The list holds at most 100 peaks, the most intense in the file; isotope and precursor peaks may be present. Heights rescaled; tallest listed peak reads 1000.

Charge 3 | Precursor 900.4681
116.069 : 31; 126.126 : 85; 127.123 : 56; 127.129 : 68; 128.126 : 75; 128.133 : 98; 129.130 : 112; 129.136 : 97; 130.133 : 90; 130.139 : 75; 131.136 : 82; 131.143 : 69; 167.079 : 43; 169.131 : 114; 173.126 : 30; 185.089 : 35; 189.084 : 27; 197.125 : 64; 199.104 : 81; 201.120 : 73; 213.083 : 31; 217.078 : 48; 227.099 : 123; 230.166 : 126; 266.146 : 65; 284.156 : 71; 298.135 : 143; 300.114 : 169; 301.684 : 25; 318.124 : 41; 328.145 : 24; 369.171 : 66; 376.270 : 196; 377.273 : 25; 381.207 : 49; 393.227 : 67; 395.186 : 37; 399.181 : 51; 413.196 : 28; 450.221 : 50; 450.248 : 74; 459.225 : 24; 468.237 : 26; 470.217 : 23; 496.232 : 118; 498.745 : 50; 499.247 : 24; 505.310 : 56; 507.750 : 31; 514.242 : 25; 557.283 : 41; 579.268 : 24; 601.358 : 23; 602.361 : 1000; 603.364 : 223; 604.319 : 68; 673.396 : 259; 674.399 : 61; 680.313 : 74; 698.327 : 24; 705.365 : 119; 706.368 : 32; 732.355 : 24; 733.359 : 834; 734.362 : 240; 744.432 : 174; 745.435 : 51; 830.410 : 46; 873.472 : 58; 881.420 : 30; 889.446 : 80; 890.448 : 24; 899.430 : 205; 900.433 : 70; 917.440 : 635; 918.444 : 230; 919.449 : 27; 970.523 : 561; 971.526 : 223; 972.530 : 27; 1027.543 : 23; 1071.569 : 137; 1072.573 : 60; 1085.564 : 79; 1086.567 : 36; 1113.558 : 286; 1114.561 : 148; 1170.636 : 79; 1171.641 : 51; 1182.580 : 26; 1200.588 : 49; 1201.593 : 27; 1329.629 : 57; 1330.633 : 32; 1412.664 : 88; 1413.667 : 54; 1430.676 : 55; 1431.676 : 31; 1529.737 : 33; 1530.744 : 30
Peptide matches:
- [+229.1629]-YGPGEPSPVSETVVTPEAAPEK[+229.1629] | 0.99
Modifications: a TMT 6/10/11-plex tag on the N-terminus and a TMT 6/10/11-plex tag on K22 | Theoretical neutral mass: 2698.4107 Da | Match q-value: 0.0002 | Organism: Mus musculus | Measured neutral mass: 2698.382 Da | Order not fixed by the main ion series: P3-G4, P8-V9
Marked peaks:
602.361 y(3)
733.359 b(5)
917.440 b(7)
970.523 y(7)
1113.558 b(9)
673.396 y(4)
734.362 b(5) M+1
918.444 b(7) M+1
603.364 y(3) M+1
971.526 y(7) M+1
376.270 y(1)
744.432 y(5)
300.114 internal SET-18
1114.561 b(9) M+1
298.135 internal PEA
1071.569 y(8)
230.166 intact tag
227.099 internal EP
705.365 a(5)
169.131 internal PV-28
129.130 tag reporter
128.133 tag reporter
129.136 tag reporter
130.133 tag reporter
1412.664 b(12)-18
126.126 tag reporter
131.136 tag reporter
199.104 internal TP
889.446 a(7)
1170.636 y(9)
1085.564 a(9)
128.126 tag reporter
130.139 tag reporter
450.248 b(2)
201.120 internal TV
284.156 internal SPV
131.143 tag reporter
127.129 tag reporter
604.319 b(4)
393.227 b(1)
369.171 internal PEAA
266.146 internal SPV-18
197.125 internal PV
674.399 y(4) M+1
1072.573 y(8) M+1
873.472 y(6)
1329.629 b(11)
127.123 tag reporter
505.310 y(2)
1430.676 b(12)
1413.667 b(12)-18 M+1
745.435 y(5) M+1
399.181 internal TPEA
1171.641 y(9) M+1
381.207 internal PSPV
1200.588 b(10)
217.078 internal SE
830.410 b(6)
167.079 internal PS-18
318.124 internal SET
1086.567 a(9) M+1
185.089 internal PS
1529.737 b(13)
706.368 a(5) M+1
1330.633 b(11) M+1
1431.676 b(12) M+1
173.126 internal TV-28
1530.744 b(13) M+1
413.196 internal PVSE
972.530 y(7) M+2
1201.593 b(10) M+1
919.449 b(7) M+2
189.084 internal SE-28
468.237 internal PSPVS
1182.580 b(10)-18
301.684 y(3)^2+
514.242 internal PVSET
377.273 y(1) M+1
890.448 a(7) M+1
328.145 internal TPE

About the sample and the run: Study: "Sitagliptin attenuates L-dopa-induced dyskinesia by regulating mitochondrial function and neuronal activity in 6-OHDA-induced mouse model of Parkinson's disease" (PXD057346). Sample from Mus musculus. Sample conditions: run type: fraction series; material: striatum; mixed conditions: vehicle + L-dopa and sitagliptin + L-dopa; fraction: fraction 05. Enzyme: trypsin. Data were collected with HCD fragmentation on Orbitrap Exploris 240.